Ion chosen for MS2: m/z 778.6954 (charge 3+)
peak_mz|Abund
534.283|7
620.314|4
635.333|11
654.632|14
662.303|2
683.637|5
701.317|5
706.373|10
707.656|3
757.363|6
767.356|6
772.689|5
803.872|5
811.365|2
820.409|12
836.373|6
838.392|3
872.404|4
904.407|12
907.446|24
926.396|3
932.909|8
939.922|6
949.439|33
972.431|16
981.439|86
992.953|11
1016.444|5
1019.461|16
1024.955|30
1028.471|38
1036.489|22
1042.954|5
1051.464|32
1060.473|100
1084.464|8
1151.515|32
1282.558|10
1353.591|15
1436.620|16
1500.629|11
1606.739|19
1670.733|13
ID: TIASPGHGIM(ox)AMDESNATC(pam)GKR
Probability correct: 0.70
Close rivals: none in contention
Precursor neutral mass: 2333.064 Da
What each peak is: 1060.47 = y20++; 981.44 = y18++; 1028.47 = y20-CH4SO++; 949.44 = y18-CH4SO++; 1051.46 = y20-H2O++; 1151.52 = y10; 1024.96 = y19++; 907.45 = y8; 1036.49 = y9; 1606.74 = y15-CH4SO; 1019.46 = y9-NH3; 972.43 = y18-H2O++; 1353.59 = y12; 1670.73 = y15; 820.41 = y7; 904.41 = y16++; 992.95 = y19-CH4SO++; 1500.63 = y13; 635.33 = y5; 1282.56 = y11; 706.37 = y6; 932.91 = y17++; 534.28 = y4; 757.36 = precursor-CH4SO+++; 1016.44 = b20++; 683.64 = y19+++; 772.69 = precursor-H2O+++; 872.40 = y16-CH4SO++

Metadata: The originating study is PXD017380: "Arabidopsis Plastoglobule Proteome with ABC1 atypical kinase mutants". Species: Arabidopsis thaliana. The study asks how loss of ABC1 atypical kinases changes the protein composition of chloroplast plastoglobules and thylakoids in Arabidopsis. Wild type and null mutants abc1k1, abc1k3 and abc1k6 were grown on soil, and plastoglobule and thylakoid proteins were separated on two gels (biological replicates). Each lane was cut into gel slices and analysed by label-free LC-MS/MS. Sample details: strain: Col-0; time: 2.5 weeks growth; medium: soil, 16 hour photoperiod. The protein sample was treated with trypsin for digestion. Source instrument: Q Exactive.